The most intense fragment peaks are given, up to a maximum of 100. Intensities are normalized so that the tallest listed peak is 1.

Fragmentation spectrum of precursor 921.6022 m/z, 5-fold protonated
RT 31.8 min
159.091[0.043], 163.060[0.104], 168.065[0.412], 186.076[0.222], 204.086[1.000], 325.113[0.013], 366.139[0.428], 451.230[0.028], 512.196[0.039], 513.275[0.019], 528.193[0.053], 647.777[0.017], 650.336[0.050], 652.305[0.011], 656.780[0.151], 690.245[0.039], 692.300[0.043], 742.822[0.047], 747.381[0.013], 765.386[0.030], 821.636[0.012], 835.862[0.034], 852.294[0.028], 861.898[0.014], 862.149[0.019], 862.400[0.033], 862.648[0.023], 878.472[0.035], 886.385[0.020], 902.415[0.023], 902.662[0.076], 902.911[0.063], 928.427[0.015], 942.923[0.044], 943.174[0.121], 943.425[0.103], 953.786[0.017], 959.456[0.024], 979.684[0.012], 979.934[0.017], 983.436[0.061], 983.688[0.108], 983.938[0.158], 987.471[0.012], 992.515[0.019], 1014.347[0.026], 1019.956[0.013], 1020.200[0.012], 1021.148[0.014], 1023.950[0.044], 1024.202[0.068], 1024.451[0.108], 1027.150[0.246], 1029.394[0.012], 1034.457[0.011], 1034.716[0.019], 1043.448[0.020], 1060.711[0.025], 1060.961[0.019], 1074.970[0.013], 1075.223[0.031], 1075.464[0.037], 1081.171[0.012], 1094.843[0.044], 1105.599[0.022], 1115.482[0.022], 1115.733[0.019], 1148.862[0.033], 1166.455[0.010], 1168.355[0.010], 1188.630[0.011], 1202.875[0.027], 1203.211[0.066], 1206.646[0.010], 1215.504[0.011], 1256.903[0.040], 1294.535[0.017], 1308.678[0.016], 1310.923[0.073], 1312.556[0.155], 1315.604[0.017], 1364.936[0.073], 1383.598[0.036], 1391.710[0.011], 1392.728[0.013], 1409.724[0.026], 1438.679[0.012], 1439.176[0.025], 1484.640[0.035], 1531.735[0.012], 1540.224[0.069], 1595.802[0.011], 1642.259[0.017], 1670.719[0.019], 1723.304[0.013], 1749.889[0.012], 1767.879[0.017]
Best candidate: AEIHGGSLIN(+1727.61)LTWTAPGDDYDHGTAHK (0.90)
Calculated mass: 4602.9655 Da | Bonds covered: 15 of 26 | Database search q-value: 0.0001 | Precursor neutral mass: 4602.975 Da
Matched peaks: 513.28 is y5, 650.34 is y6 +H, 928.43 is y8 +YD, 1043.45 is y9 +D, 1215.50 is y11 +GD, 1312.56 is y12 +P, 656.78 is y12^2, 1383.60 is y13 +A, 692.30 is y13^2, 1484.64 is y14 +T, 742.82 is y14^2, 1670.72 is y15 +W, 835.86 is y15^2, 886.39 is y16^2 +T, 942.92 is y17^2 +L, 451.23 is b4, 652.31 is b7 +GGS, 765.39 is b8 +L, 878.47 is b9 +I, 992.52 is b10 +N, 1105.60 is b11 +L, 1206.65 is b12 +T, 1392.73 is b13 +W, 1294.54 is y12-18, 647.78 is y12-18^2, 1188.63 is b12-18, 168.07 is HexNAc-2H2O oxonium, 186.08 is HexNAc-H2O oxonium, 204.09 is HexNAc oxonium, 366.14 is HexHexNAc oxonium, 512.20 is HexHexNAcFuc oxonium, 528.19 is Hex2HexNAc oxonium, 861.90 is Y3^4, 902.42 is Y4^4, 959.46 is Y0^3, 1027.15 is Y1^3, 1094.84 is Y2^3, 1148.86 is Y3^3, 1202.88 is Y4^3, 1256.90 is Y5^3, 1438.68 is Y0^2, 1540.22 is Y1^2, 159.09 is W immonium, 862.15 is Y3^4+i, 862.40 is Y3^4+2i, 862.65 is Y3^4+3i, 902.66 is Y4^4+i, 902.91 is Y4^4+2i, 1203.21 is Y4^3+i, 1439.18 is Y0^2+i

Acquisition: Cleaved with trypsin. Fragmented by HCD.